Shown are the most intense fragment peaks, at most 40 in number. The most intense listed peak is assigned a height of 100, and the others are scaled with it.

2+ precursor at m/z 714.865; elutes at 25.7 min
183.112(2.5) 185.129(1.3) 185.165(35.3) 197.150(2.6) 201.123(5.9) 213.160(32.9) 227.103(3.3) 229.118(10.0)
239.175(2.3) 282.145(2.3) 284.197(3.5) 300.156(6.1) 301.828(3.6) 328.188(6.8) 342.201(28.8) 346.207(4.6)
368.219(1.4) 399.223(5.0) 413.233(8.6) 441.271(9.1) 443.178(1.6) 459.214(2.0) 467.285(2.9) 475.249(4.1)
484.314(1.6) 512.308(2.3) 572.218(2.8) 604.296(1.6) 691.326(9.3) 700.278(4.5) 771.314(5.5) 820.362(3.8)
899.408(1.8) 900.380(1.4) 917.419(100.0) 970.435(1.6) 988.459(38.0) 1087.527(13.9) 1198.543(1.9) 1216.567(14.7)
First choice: LVEVAPESEEQAK, very high, 99%
Cleavages seen: 9 of 12 | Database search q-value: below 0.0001 | Source protein: Uncharacterized protein (SMACR_05937, A0A8S8ZE80) | Location: 244-256 | Neutral mass: 1427.715 Da | Order not shown by the fragments: L1-V2, Q11-K13
Explained peaks: y3 = 346.207, y4 = 475.249, y5 = 604.296, y6 = 691.326, y7 = 820.362, y8 = 917.419, y8^2+ = 459.214, y9 = 988.459, y10 = 1087.527, y11 = 1216.567, b2 = 213.160, b3 = 342.201, b4 = 441.271, b5 = 512.308, y2-17 = 201.123, y8-18 = 899.408, a2 = 185.165, a5 = 484.314, internal PE = 227.103, internal VE = 229.118, internal EVA-18 = 282.145, internal EVA = 300.156, internal VEV = 328.188, internal VEVA = 399.223, internal PESE = 443.178, internal PESEE = 572.218, internal PESEEQ = 700.278

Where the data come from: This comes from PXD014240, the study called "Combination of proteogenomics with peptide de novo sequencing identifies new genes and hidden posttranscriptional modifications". The sample is from Sordaria macrospora. The digesting enzyme was trypsin.